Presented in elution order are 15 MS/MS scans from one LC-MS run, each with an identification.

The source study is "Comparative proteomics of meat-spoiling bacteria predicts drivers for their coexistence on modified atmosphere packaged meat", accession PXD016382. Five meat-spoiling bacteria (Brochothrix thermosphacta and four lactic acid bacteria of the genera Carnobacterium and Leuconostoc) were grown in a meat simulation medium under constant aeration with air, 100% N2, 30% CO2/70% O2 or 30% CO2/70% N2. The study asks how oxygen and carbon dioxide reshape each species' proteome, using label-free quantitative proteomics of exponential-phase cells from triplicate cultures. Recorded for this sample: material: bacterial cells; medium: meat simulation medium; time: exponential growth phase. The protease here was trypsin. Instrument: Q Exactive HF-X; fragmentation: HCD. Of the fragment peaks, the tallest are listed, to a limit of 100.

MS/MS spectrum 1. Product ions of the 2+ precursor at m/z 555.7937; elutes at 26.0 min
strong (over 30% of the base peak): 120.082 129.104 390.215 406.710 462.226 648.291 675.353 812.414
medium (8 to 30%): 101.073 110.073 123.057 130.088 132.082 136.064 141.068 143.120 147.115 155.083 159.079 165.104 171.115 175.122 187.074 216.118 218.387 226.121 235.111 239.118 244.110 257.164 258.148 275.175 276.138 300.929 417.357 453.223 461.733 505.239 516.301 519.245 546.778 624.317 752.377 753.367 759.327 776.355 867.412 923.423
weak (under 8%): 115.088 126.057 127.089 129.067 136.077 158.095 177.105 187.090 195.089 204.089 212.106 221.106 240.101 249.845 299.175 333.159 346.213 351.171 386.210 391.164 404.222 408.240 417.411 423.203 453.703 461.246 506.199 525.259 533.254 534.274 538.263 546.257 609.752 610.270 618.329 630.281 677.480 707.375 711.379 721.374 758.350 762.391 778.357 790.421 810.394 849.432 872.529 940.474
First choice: GIQHGLDAGSR
Confidence: 0.99
Other contenders: none in contention
Modified residues: none; Formula: C45H75N17O16; Share of listed intensity explained: 29%; Residues the ladder does not order: G1-I2, A8-G9
Fragment ions:
101.073: immonium Q
110.073: immonium H
143.120: a2
158.095: y1-NH3
171.115: b2
175.122: y1
299.175: b3
390.215: y4
406.710: y8(2+)
423.203: internal-HGLD
461.733: y9-H2O(2+)
462.226: y9-NH3(2+)
505.239: y5
618.329: y6
675.353: y7
721.374: b7
812.414: y8
849.432: b9
940.474: y9

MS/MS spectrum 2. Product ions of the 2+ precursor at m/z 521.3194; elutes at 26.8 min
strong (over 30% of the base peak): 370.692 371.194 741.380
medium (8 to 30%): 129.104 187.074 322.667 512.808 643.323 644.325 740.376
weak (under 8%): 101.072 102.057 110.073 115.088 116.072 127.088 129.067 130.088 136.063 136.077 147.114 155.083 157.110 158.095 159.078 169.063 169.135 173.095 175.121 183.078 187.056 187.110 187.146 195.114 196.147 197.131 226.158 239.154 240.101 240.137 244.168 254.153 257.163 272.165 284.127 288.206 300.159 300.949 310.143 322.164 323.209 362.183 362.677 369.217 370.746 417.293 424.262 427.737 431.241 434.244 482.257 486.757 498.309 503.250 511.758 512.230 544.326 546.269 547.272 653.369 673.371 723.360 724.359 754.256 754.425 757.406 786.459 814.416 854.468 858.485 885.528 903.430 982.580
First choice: RVIEQQIR
Confidence: 0.90
Other contenders: none in contention
Modified residues: none; Formula: C44H80N16O13; Share of listed intensity explained: 9%; Residues the ladder does not order: none
Fragment ions:
101.072: immonium Q
102.057: immonium E
157.110: y1-H2O
158.095: y1-NH3
175.121: y1
239.154: b2-NH3
288.206: y2
498.309: b4
512.808: prec-NH3(2+)
544.326: y4
673.371: y5
754.425: b6
786.459: y6
885.528: y7

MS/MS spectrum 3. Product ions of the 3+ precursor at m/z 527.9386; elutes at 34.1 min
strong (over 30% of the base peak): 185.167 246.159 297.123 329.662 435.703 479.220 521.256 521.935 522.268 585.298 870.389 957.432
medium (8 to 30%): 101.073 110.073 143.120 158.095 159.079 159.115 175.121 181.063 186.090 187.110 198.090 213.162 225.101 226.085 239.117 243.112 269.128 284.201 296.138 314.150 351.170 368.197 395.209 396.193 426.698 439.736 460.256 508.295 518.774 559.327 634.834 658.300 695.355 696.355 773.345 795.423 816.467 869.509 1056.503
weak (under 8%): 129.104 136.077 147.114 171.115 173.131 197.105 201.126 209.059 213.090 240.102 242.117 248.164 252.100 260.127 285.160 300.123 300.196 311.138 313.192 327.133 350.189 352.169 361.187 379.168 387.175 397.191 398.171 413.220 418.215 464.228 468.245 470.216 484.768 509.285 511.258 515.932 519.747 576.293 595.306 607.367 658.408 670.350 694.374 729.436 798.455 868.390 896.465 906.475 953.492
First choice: QNAVIVSPDHGGMTR
Confidence: 0.99
Other contenders: none in contention
Modified residues: none; Formula: C65H108N22O22S; Share of listed intensity explained: 62%; Residues the ladder does not order: Q1-N2, G11-T14
Fragment ions:
101.073: a1
110.073: immonium H
143.120: internal-AV-CO
158.095: y1-NH3
159.115: internal-VS-CO
171.115: internal-AV
175.121: y1
185.167: internal-VI-CO
186.090: internal-NA
187.110: internal-VS
213.090: internal-PD
213.162: internal-VI
225.101: b2-H2O
226.085: b2-NH3
243.112: b2
284.201: internal-AVI
285.160: internal-NAV
296.138: b3-H2O
297.123: b3-NH3
300.123: internal-SPD
300.196: internal-IVS
314.150: b3
329.662: y6(2+)
387.175: y7(2+)
395.209: b4-H2O
396.193: b4-NH3
413.220: b4
426.698: y8-H2O(2+)
435.703: y8(2+)
470.216: y9-H2O(2+)
479.220: y9(2+)
508.295: b5-H2O
519.747: y10-H2O(2+)
521.256: y5
521.935: prec-H2O(3+)
522.268: prec-NH3(3+)
576.293: y11-H2O(2+)
585.298: y11(2+)
607.367: b6-H2O
634.834: y12(2+)
670.350: y13(2+)
773.345: y7
906.475: b9-H2O
957.432: y9
1056.503: y10

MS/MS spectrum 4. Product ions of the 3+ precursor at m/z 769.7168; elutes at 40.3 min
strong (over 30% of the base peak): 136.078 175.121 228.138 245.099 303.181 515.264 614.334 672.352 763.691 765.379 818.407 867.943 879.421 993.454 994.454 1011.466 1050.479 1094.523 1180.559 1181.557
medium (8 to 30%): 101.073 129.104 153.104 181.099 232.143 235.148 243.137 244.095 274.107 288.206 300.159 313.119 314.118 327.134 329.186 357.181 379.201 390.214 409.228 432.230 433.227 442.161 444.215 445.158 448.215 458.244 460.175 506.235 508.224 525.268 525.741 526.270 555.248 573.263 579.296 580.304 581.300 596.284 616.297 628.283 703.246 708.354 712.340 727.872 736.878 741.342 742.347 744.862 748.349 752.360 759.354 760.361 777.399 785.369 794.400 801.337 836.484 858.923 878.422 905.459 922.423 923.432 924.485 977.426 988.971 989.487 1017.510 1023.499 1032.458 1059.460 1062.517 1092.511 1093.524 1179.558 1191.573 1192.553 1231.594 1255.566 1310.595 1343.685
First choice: DGTGELVYEPSGHEPHVIAGSR
Confidence: 0.99
Other contenders: none in contention
Modified residues: none; Formula: C99H151N29O35; Share of listed intensity explained: 25%; Residues the ladder does not order: D1-T3, G4-E5, P10-S11, G12-E14, P15-I18, A19-G20
Fragment ions:
136.078: immonium Y
175.121: y1
274.107: b3
300.159: internal-GEL
313.119: b4-H2O
329.186: internal-IAGS
390.214: y4
442.161: b5-H2O
460.175: b5
508.224: internal-PSGHE
555.248: b6-H2O
573.263: b6
580.304: y11(2+)
672.352: y13(2+)
727.872: y14-H2O(2+)
736.878: y14(2+)
818.407: y15(2+)
836.484: y8
858.923: y16-H2O(2+)
867.943: y16(2+)
924.485: y17(2+)
1017.510: y19(2+)
1023.499: b20(2+)
1343.685: y13
Apparently also in the isolation window: GGLESVDNGQFEGAR, 2+, precursor 768.37. Ions: b3 228.138, y3 303.181, b4 357.181, b5 444.215, y5 579.296, y8 878.422, y9 993.454, y11 1179.558

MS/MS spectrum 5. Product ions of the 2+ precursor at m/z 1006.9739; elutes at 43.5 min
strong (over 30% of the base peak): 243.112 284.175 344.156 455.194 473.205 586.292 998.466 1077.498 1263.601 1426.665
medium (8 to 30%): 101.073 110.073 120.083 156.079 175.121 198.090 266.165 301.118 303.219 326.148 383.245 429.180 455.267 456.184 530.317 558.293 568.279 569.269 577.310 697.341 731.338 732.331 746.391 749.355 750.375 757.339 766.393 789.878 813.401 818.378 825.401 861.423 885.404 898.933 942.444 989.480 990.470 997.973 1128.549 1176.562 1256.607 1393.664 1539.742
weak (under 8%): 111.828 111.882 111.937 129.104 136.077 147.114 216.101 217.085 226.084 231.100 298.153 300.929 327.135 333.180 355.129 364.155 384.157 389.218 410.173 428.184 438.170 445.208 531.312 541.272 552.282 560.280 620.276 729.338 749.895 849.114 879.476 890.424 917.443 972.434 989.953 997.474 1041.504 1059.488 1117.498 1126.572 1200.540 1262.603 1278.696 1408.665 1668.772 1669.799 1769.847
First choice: TDFAGQHQSVENFYVDR
Confidence: 0.99
Other contenders: none in contention
Modified residues: none; Formula: C88H125N25O30; Share of listed intensity explained: 25%; Residues the ladder does not order: T1-D2, G5-Q6, N12-F13, V15-D16
Fragment ions:
101.073: immonium Q
110.073: immonium H
120.083: immonium F
136.077: immonium Y
175.121: y1
217.085: b2
364.155: b3
389.218: y3
552.282: y4
620.276: b6
697.341: y11(2+)
729.338: a7
731.338: b13(2+)
757.339: b7
789.878: y13(2+)
813.401: y6
825.401: y14(2+)
885.404: b8
890.424: y15-NH3(2+)
898.933: y15(2+)
942.444: y7
972.434: b9
997.973: prec-H2O(2+)
998.466: prec-NH3(2+)
1041.504: y8
1128.549: y9
1200.540: b11
1256.607: y10
1393.664: y11

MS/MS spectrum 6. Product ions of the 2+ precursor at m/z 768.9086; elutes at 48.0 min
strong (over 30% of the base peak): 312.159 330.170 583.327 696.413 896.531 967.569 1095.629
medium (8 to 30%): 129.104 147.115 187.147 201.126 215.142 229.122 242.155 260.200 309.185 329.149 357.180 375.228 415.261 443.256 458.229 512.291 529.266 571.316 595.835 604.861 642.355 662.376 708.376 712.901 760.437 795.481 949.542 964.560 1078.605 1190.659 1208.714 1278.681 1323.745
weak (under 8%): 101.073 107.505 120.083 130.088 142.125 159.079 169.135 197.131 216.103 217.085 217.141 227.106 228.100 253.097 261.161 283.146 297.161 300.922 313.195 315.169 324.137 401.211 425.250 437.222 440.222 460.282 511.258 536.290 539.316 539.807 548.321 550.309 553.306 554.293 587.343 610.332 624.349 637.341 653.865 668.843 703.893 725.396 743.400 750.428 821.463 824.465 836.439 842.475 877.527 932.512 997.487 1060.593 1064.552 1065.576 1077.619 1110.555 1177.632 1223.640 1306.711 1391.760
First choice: TGSTPESGAAFTGIIK
Confidence: 0.90
Other contenders: none in contention
Modified residues: none; Formula: C67H109N17O24; Share of listed intensity explained: 11%; Residues the ladder does not order: T1-G2, S3-T4, P5-E6, G8-I14
Fragment ions:
120.083: immonium F
129.104: y1-H2O
130.088: y1-NH3
147.115: y1
159.079: b2
228.100: b3-H2O
260.200: y2
329.149: b4-H2O
595.835: y12(2+)
877.527: y9
964.560: y10
1190.659: y12
Apparently also in the isolation window: LTDLQATVLAHDIK, 2+, precursor 769.44. Ions: b2 215.142, b3 330.170, y3 375.228, b4 443.256, y4 512.291, b5 571.316, y5 583.327, b6 642.355, y6 696.413, b7 743.400, y7 795.481, b8 842.475, y8 896.531, y9 967.569, y10 1095.629, y11 1208.714, b12 1278.681, y12 1323.745

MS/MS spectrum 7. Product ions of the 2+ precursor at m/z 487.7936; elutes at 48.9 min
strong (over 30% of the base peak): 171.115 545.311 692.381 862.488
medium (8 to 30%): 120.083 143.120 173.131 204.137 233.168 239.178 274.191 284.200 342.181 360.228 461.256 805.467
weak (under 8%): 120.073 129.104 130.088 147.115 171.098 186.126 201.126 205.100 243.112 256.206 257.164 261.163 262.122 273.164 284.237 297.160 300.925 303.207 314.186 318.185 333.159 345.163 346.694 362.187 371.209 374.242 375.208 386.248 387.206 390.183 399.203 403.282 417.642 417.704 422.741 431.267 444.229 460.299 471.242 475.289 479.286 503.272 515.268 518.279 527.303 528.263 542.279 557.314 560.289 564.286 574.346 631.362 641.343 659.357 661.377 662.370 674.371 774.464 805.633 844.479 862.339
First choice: SLIWTAGVK
Confidence: 0.85
Other contenders: SLIWTAVGK (0.05)
Two adjacent residues could be the other way round.
Modified residues: none; Formula: C46H75N11O12; Share of listed intensity explained: 7%; Residues the ladder does not order: S1-L2, G7-V8
Fragment ions (top candidate):
129.104: y1-H2O
130.088: y1-NH3
147.115: y1
173.131: a2
201.126: b2
303.207: y3
374.242: y4
475.289: y5
479.286: prec-NH3(2+)
661.377: y6
774.464: y7

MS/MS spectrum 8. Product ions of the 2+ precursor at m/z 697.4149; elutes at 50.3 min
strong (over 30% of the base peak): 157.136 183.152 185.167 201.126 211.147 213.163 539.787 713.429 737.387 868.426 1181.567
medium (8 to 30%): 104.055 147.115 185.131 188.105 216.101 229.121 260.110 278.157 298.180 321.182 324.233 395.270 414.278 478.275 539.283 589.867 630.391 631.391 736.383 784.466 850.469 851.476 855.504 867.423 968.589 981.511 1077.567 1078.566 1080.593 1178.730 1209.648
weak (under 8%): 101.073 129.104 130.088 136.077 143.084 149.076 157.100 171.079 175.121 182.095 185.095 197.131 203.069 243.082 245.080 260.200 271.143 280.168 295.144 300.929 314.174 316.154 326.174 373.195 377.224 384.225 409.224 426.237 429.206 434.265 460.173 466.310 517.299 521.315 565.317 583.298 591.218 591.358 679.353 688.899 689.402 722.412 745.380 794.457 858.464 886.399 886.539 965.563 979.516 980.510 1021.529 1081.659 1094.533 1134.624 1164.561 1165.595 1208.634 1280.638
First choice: NTPILAAPVEQLK
Confidence: 0.99
Other contenders: none in contention
Modified residues: none; Formula: C63H108N16O19; Share of listed intensity explained: 19%; Residues the ladder does not order: N1-T2, P3-I4, P8-V9, E10-Q11
Fragment ions:
101.073: immonium Q
129.104: y1-H2O
130.088: y1-NH3
147.115: y1
188.105: a2
216.101: b2
260.200: y2
295.144: b3-H2O
384.225: y7-NH3(2+)
426.237: b4
517.299: y4
521.315: b5-H2O
589.867: y11(2+)
631.391: y12-H2O(2+)
688.899: prec-NH3(2+)
689.402: prec-NH3(2+)+i
713.429: y6
784.466: y7
855.504: y8
968.589: y9
1134.624: b11
1178.730: y11
Apparently also in the isolation window: LVSDEQMLTVMK, 2+, precursor 697.36. Ions: b2 213.163, y2 278.157, y3 377.224, y4 478.275, y5 591.358, y7 850.469, y9 1094.533, y10 1181.567, y11 1280.638

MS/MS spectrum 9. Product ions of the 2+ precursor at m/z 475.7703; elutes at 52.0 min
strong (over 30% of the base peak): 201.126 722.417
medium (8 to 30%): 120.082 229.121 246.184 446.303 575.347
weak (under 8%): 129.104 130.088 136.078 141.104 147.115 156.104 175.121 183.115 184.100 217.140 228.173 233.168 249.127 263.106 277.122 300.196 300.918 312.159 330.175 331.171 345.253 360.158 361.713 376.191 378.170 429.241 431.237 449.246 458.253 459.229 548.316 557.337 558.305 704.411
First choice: DLFETVVK
Confidence: 0.99
Other contenders: none in contention
Modified residues: none; Formula: C44H71N9O14; Share of listed intensity explained: 86%; Residues the ladder does not order: D1-L2
Fragment ions:
120.082: immonium F
129.104: y1-H2O
130.088: y1-NH3
147.115: y1
201.126: a2
228.173: y2-H2O
229.121: b2
246.184: y2
249.127: internal-FE-CO
277.122: internal-FE
300.196: internal-TVV
345.253: y3
360.158: internal-FET-H2O
361.713: y6(2+)
376.191: b3
378.170: internal-FET
429.241: internal-ETVV
446.303: y4
557.337: y5-H2O
575.347: y5
704.411: y6-H2O
722.417: y6

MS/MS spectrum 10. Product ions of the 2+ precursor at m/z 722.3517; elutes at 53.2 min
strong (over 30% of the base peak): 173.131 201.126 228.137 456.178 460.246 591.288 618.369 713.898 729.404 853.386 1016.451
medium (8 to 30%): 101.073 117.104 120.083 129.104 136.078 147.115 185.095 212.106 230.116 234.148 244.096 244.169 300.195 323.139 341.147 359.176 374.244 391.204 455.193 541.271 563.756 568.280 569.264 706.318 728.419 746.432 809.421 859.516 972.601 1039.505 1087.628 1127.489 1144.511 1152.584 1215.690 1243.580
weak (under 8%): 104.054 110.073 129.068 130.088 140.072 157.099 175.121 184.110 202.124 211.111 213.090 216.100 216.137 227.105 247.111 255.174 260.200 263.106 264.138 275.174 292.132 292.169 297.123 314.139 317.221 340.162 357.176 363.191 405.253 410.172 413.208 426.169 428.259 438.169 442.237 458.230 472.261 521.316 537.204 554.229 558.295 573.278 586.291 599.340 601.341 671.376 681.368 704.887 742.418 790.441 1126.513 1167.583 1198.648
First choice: SIVQYFDMPESK
Confidence: 0.99
Other contenders: none in contention
Modified residues: none; Formula: C65H98N14O21S; Share of listed intensity explained: 52%; Residues the ladder does not order: S1-I2
Fragment ions:
101.073: immonium Q
104.054: immonium M
120.083: immonium F
129.104: y1-H2O
130.088: y1-NH3
136.078: immonium Y
147.115: y1
173.131: a2
201.126: b2
216.137: y2-H2O
227.105: internal-PE
228.137: internal-VQ
234.148: y2
263.106: internal-FD
264.138: internal-QY-CO
292.132: internal-QY
300.195: b3
314.139: internal-PES
363.191: y3
391.204: internal-VQY
426.169: internal-YFD
428.259: b4
442.237: y4-H2O
460.246: y4
554.229: internal-QYFD
563.756: y9-H2O(2+)
573.278: y5-H2O
591.288: y5
706.318: y6
853.386: y7
1016.451: y8
1127.489: y9-NH3
1144.511: y9
1243.580: y10
Apparently also in the isolation window: QTQDLIQPFNLK, 2+, precursor 722.90. Ions: b2 230.116, y2 260.200, y3 374.244, y4 521.316, b5 586.291, y5 618.369, y6 746.432, y7 859.516, y8 972.601, y9 1087.628, y10 1215.690

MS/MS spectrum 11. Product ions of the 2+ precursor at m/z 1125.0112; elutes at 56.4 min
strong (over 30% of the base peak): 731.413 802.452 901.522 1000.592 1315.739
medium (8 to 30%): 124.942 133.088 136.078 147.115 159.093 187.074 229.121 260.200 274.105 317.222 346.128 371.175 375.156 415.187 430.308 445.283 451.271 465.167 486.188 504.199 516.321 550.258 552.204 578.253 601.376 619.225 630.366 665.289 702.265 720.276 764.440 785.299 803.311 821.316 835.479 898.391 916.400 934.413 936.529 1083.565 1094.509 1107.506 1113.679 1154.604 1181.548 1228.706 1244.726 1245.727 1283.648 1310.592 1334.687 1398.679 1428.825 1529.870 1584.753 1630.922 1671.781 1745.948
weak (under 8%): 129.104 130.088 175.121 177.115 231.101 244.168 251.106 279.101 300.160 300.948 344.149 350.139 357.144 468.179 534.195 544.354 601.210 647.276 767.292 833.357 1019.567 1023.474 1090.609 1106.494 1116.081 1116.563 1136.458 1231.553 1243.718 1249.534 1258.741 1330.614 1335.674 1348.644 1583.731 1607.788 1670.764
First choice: ADIDYSWDEAM[Oxidation]TAYGNLGIK
Confidence: 0.90
Other contenders: none in contention
Modified residues: oxidation on M11; Formula: C99H145N23O35S; Share of listed intensity explained: 28%; Residues the ladder does not order: A1-D2
Fragment ions:
129.104: y1-H2O
130.088: y1-NH3
136.078: immonium Y
147.115: y1
159.093: immonium W
187.074: b2
260.200: y2
300.160: b3
317.222: y3
344.149: internal-DID
415.187: b4
430.308: y4
544.354: y5
550.258: a5
578.253: b5
601.376: y6
647.276: b6-H2O
665.289: b6
764.440: y7
833.357: b7-H2O
835.479: y8
936.529: y9
1019.567: y10-CH4SO
1023.474: y18-NH3(2+)
1083.565: y10
1090.609: y11-CH4SO
1154.604: y11
1283.648: y12
1398.679: y13
1584.753: y14
1607.788: y15-CH4SO
1671.781: y15
Apparently also in the isolation window: SGETEDTTISDLVVATNAGQIK, 2+, precursor 1125.08. Ions: b3 274.105, b4 375.156, y4 445.283, b5 504.199, y5 516.321, b6 619.225, y6 630.366, b7 720.276, y7 731.413, y8 802.452, y9 901.522, b9 934.413, y10 1000.592, y11 1113.679, y12 1228.706, y13 1315.739, y14 1428.825, y15 1529.870, y16 1630.922, y17 1745.948

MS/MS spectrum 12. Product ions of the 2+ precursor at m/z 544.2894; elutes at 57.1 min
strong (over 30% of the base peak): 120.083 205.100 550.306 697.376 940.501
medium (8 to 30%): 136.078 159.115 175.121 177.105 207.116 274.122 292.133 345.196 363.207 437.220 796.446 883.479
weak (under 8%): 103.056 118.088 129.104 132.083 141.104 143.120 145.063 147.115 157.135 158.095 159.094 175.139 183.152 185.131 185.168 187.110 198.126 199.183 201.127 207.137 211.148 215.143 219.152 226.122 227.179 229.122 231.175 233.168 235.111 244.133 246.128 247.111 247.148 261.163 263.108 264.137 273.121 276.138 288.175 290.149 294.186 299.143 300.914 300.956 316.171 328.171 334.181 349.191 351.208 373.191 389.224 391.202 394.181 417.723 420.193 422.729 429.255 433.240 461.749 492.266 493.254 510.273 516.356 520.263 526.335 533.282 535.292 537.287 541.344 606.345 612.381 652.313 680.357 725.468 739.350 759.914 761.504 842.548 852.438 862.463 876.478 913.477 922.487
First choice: FGSVFLFDR
Confidence: 0.99
Other contenders: none in contention
Modified residues: none; Formula: C53H74N12O13; Share of listed intensity explained: 74%; Residues the ladder does not order: none
Fragment ions:
120.083: immonium F
145.063: internal-GS
158.095: y1-NH3
159.115: internal-SV-CO
175.121: y1
177.105: a2
187.110: internal-SV
205.100: b2
219.152: internal-VF-CO
226.122: internal-GSV-H2O
233.168: internal-FL-CO
244.133: internal-GSV
247.148: internal-VF
261.163: internal-FL
263.108: internal-FD
264.137: a3
273.121: y2-NH3
274.122: b3-H2O
290.149: y2
292.133: b3
316.171: internal-SVF-H2O
334.181: internal-SVF
349.191: y5(2+)
363.207: a4
373.191: b4-H2O
391.202: b4
420.193: y3-NH3
433.240: y7-H2O(2+)
437.220: y3
461.749: y8-H2O(2+)
520.263: b5-H2O
533.282: y4-NH3
550.306: y4
697.376: y5
796.446: y6
883.479: y7
922.487: y8-H2O
940.501: y8
Apparently also in the isolation window: SFISDWGFK, 2+, precursor 543.77. Ions: y1 147.115, b2 235.111, y2 294.186, y3 351.208, y4 537.287, y5 652.313, y6 739.350, y7 852.438

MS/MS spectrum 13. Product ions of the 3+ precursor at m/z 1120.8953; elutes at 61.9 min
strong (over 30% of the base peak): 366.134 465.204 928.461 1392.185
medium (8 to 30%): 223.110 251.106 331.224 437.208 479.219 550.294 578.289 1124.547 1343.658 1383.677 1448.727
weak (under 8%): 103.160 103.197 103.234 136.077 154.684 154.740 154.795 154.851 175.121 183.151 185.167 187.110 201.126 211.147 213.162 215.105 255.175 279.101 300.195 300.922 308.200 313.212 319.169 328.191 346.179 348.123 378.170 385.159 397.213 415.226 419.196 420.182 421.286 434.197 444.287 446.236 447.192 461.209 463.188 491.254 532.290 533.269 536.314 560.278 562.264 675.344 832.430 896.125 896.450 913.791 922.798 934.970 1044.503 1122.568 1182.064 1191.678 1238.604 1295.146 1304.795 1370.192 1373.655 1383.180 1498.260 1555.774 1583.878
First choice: SYDVLPPLLDSYEETVEVQGTTYPAFDRR
Confidence: 0.90
Other contenders: none in contention
Modified residues: none; Formula: C151H226N36O51; Share of listed intensity explained: 74%; Residues the ladder does not order: S1-Y2, S11-E13, E14-D27
Fragment ions:
136.077: immonium Y
175.121: y1
183.151: internal-LP-CO
185.167: internal-VL-CO
187.110: internal-DV-CO
201.126: internal-TV
211.147: internal-LP
213.162: internal-VL
215.105: internal-DV
223.110: a2
251.106: b2
279.101: internal-YD
308.200: internal-LPP
313.212: y2-H2O
328.191: internal-DVL
331.224: y2
348.123: b3-H2O
366.134: b3
378.170: internal-YDV
421.286: internal-LPPL
437.208: a4
447.192: b4-H2O
465.204: b4
479.219: internal-LDSY
491.254: internal-YDVL
536.314: internal-PPLLD
550.294: a5
560.278: b5-H2O
578.289: b5
675.344: b6
934.970: y16(2+)
1124.547: y19(2+)
1182.064: y20(2+)
1238.604: y21(2+)
1295.146: y22(2+)
1343.658: y23(2+)
1383.180: y24-H2O(2+)
1383.677: y24-NH3(2+)
1392.185: y24(2+)
1448.727: y25(2+)
1498.260: y26(2+)
1555.774: y27(2+)

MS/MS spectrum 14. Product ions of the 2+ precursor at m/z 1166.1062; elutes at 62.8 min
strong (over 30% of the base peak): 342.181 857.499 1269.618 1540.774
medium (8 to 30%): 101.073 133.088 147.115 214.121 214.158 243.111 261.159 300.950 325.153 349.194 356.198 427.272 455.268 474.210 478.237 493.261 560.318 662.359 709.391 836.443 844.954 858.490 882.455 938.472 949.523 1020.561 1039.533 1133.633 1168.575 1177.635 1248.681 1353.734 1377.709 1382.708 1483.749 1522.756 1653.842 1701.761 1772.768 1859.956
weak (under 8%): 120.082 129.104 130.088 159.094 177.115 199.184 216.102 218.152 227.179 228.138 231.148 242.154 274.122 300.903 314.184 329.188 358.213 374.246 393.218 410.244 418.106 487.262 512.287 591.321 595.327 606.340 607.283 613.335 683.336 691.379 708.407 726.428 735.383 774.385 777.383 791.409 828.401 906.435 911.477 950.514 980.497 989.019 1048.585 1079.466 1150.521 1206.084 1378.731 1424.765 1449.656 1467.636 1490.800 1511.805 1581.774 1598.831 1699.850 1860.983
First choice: WGLSSTTSSAGYIYPSLWLNK
Confidence: 0.90
Other contenders: none in contention
Modified residues: none; Formula: C109H159N25O32; Share of listed intensity explained: 14%; Residues the ladder does not order: W1-T6, G11-Y12, P15-L17
Fragment ions:
129.104: y1-H2O
130.088: y1-NH3
147.115: y1
159.094: immonium W
261.159: y2
374.246: y3
560.318: y4
791.409: y14-NH3(2+)
857.499: y7
1020.561: y8
1133.633: y9
1353.734: y11
1424.765: y12
1511.805: y13
1581.774: y14-NH3
1598.831: y14
1699.850: y15

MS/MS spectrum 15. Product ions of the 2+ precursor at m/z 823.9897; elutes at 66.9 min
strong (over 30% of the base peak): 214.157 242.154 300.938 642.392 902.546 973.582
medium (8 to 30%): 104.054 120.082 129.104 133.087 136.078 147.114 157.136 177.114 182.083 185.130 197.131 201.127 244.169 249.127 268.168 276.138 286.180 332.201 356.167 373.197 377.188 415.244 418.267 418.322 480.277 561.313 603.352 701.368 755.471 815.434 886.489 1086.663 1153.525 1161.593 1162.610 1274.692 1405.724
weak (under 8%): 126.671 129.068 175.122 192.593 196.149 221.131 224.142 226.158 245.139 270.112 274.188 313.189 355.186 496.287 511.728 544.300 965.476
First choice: ALTFQLAFIPGDIIK
Confidence: 0.99
Other contenders: none in contention
Modified residues: none; Formula: C80H127N17O20; Share of listed intensity explained: 40%; Residues the ladder does not order: A1-L2, F4-Q5, P10-D12
Fragment ions:
120.082: immonium F
129.104: y1-H2O
147.114: y1
157.136: a2
185.130: b2
268.168: b3-H2O
270.112: internal-PGD
286.180: b3
313.189: internal-QLA
332.201: internal-LAF
377.188: internal-TFQ
415.244: b4-H2O
561.313: b5
642.392: y6
755.471: y7
902.546: y8
973.582: y9
1086.663: y10
1274.692: b12